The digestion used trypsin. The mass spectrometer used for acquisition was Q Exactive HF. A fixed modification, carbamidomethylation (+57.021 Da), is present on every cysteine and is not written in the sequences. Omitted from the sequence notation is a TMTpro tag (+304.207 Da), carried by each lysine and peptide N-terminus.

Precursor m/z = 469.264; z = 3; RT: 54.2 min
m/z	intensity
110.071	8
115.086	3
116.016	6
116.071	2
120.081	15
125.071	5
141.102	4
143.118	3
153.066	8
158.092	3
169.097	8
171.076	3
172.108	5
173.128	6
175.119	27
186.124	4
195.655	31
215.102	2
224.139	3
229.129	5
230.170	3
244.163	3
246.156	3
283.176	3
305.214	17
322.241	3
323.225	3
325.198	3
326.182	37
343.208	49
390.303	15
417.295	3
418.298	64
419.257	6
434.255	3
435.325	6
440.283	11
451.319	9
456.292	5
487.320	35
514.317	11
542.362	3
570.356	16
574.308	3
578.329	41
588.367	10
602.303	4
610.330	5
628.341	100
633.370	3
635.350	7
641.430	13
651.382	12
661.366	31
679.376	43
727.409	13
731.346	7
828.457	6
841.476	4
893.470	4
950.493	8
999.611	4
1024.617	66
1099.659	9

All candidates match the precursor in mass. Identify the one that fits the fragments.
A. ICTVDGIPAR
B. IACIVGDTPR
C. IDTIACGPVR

Answer A: ICTVDGIPAR.

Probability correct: 99%
Labelled peaks:
628.341	y6
418.298	b1
343.208	y3
679.376	b3
578.329	b2
326.182	y3-NH3
661.366	b3-H2O
175.119	y1
305.214	whole tag
390.303	a1
727.409	y7
651.382	a3
169.097	int PA
950.493	b6
828.457	y8
172.108	y3²⁺
229.129	y2-NH3
610.330	y6-H2O
456.292	y4
141.102	int PA-CO
893.470	b5
246.156	y2
158.092	y1-NH3
325.198	y3-H2O
215.102	int VD